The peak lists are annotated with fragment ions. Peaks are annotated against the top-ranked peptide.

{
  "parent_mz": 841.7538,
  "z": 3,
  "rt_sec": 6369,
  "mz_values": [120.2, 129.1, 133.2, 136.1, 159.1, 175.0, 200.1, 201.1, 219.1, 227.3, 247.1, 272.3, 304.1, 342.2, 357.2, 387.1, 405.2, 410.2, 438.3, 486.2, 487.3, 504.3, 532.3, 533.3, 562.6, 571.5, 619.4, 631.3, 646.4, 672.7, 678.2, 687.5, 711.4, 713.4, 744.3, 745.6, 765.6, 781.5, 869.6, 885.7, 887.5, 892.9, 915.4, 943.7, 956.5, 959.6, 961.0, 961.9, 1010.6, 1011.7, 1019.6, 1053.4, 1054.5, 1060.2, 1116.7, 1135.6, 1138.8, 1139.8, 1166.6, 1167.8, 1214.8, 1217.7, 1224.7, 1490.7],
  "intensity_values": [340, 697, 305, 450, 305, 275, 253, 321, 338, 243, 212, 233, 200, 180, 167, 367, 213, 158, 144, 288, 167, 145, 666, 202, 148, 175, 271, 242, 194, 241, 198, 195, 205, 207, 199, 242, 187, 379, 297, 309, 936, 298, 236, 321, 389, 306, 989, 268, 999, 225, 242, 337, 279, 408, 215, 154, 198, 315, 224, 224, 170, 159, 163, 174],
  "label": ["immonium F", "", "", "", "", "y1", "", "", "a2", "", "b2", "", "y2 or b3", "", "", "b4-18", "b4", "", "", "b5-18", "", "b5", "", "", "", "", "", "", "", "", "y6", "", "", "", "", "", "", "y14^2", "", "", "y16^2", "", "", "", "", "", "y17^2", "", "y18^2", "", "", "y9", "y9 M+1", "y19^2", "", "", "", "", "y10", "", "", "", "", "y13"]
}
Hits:
#1 DMGTVVFPDAPVKIFLDASSEER, 99%
Modified residues: none
Elemental formula: C112H175N27O37S
Error: +1.3 ppm
Precursor neutral mass: 2522.240 Da
Order taken from the database: D1-M2, G3-T4, P8-D9, P11-K13, F15-D17, A18-E22

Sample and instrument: The peptides come from proteins digested with trypsin. Measured on Orbitrap Fusion (HCD). Fragment tolerance: 0.5 m/z.